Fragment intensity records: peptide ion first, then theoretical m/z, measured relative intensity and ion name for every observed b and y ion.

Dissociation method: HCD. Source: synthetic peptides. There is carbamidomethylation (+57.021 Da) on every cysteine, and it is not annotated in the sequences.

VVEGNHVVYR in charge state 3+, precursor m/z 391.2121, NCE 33
437.251(100) = y3
536.319(90) = y4
337.193(50) = y5++
175.119(39) = y1
338.182(36) = y2
487.246(30) = y8++
673.378(26) = y5
422.725(25) = y7++
844.442(22) = y7
199.144(18) = b2
536.780(13) = y9++
394.214(9) = y6++
973.485(7) = y8
636.310(6) = b6
787.421(5) = y6
735.378(1) = b7

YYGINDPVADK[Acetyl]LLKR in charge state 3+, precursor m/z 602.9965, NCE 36
1081.673(100) = y9
541.340(94) = y9++
885.552(88) = y7
814.515(38) = y6
699.488(35) = y5
984.620(30) = y8
175.119(25) = y1
327.134(25) = b2
384.155(23) = b3
1196.700(17) = y10
655.875(15) = y11++
443.279(14) = y7++
598.854(14) = y10++
303.214(13) = y2
740.928(13) = y13++
416.298(12) = y3
529.382(12) = y4
1310.743(11) = y11
492.814(7) = y8++
350.247(5) = y5++
497.239(4) = b4
822.459(4) = y14++
712.417(3) = y12++
407.761(2) = y6++

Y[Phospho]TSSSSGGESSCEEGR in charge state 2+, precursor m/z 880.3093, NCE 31
1067.406(100) = y10
1154.438(99) = y11
824.320(82) = y7
1241.470(72) = y12
345.085(58) = b2
1010.384(51) = y9
737.288(40) = y6
1328.502(39) = y13
232.140(32) = y2
432.117(27) = b3
650.256(24) = y5
953.363(23) = y8
1415.534(21) = y14
361.183(19) = y3
490.226(18) = y4
708.271(13) = y14++
175.119(7) = y1
519.149(6) = b4
621.239(6) = y12++
577.723(3) = y11++
936.298(3) = b9
664.755(2) = y13++
758.794(2) = y15++

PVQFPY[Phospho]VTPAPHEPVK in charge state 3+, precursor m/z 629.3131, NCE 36
706.388(100) = y6
874.478(79) = y8
325.187(70) = b3
343.234(59) = y3
472.255(46) = b4
197.128(37) = b2
353.698(31) = y6++
812.338(30) = b6
147.113(25) = y1
569.308(22) = b5
707.842(20) = y12++
975.526(18) = y9
437.743(17) = y8++
777.425(17) = y7
609.336(14) = y5
911.406(10) = b7
1074.594(8) = y10
305.171(6) = y5++
246.181(5) = y2
389.216(3) = y7++
488.267(3) = y9++
781.376(3) = y13++
1012.454(3) = b8
1317.624(3) = y11
1414.677(3) = y12

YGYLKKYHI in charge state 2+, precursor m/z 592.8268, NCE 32
527.279(100) = b8++
511.295(77) = y8++
384.155(69) = b3
688.414(69) = y5
269.161(61) = y2
221.092(42) = b2
560.319(38) = y4
801.498(31) = y6
482.784(29) = y7++
432.224(28) = y3
964.561(26) = y7
1021.583(20) = y8
916.493(17) = b7

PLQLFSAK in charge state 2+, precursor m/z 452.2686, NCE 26
693.393(100) = y6
806.477(61) = y7
211.144(37) = b2
565.334(32) = y5
339.203(22) = b3
305.182(14) = y3
147.113(10) = y1
218.150(6) = y2
403.742(3) = y7++
599.355(2) = b5
686.387(1) = b6

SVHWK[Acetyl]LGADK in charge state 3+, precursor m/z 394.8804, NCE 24
390.198(100) = y4
503.282(45) = y5
680.352(45) = b5
498.767(43) = y8++
262.140(21) = y2
324.167(19) = b3
340.679(19) = b5++
147.113(13) = y1
333.177(10) = y3
510.246(10) = b4
548.301(10) = y9++
859.467(7) = y7
673.388(5) = y6
195.603(4) = y4++
252.145(4) = y5++
187.108(3) = b2
397.221(2) = b6++

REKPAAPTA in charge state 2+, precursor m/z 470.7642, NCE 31
653.373(100) = b6
288.155(57) = y3
375.716(19) = b7++
582.336(16) = b5
191.103(12) = y2
327.190(10) = b6++
426.240(10) = b8++
414.246(7) = b3
359.193(5) = y4
511.299(5) = b4
256.153(4) = b4++
291.672(2) = b5++

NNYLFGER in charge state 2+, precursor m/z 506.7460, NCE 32
508.251(100) = y4
621.336(76) = y5
229.093(49) = b2
784.399(48) = y6
361.183(35) = y3
392.156(26) = b3
175.119(17) = y1
898.442(4) = y7
304.162(2) = y2
254.629(1) = y4++

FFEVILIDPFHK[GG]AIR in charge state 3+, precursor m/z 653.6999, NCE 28
718.922(100) = y11++
832.978(95) = y13++
662.380(78) = y10++
768.456(55) = y12++
295.144(42) = b2
424.187(41) = b3
491.783(37) = y7++
605.838(35) = y9++
549.296(24) = y8++
982.558(23) = y7
523.255(18) = b4
906.512(17) = y14++
1097.585(15) = y8
175.119(8) = y1
636.339(8) = b5
1210.669(8) = y9
738.437(6) = y5
601.378(3) = y4
749.423(3) = b6
1323.753(3) = y10
288.203(2) = y2
359.240(2) = y3
369.722(2) = y5++
443.256(2) = y6++
885.505(2) = y6